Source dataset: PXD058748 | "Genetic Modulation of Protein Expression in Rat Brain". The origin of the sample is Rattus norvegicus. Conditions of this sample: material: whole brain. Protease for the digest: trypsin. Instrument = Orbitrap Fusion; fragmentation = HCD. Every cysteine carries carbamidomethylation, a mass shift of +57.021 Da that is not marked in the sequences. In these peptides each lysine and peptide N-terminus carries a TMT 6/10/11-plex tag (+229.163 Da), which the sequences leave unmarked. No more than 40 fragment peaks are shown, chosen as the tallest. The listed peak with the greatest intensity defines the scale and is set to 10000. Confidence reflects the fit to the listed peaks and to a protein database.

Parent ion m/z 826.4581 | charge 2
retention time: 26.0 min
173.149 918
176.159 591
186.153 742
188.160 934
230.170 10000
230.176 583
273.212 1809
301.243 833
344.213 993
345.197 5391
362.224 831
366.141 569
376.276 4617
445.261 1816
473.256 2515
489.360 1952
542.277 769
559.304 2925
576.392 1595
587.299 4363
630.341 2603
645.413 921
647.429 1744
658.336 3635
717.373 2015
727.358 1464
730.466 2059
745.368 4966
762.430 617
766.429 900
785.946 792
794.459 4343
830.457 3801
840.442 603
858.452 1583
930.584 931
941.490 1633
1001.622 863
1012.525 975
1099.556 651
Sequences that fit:
1. DQNASIM[Oxidation]ASLK: 99%
PTMs: oxidation on M7
Chemical formula: C64[13C]8H124N16[15N]2O23S
Calculated monoisotopic mass: 1650.9017 Da
Intensity explained: 84%
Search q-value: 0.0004
Taxon: Rattus norvegicus
Residues the ladder does not order: none
Fragment ions: 376.276: y1, 489.360: y2, 576.392: y3, 647.429: y4, 794.459: y5, 345.197: b1, 473.256: b2, 587.299: b3, 658.336: b4, 745.368: b5, 858.452: b6, 730.466: y5-CH4SO, 930.584: y7-CH4SO, 1001.622: y8-CH4SO, 727.358: b5-H2O, 840.442: b6-H2O, 941.490: b7-CH4SO, 1012.525: b8-CH4SO, 1099.556: b9-CH4SO, 445.261: a2, 559.304: a3, 630.341: a4, 717.373: a5, 830.457: a6, 230.170: whole tag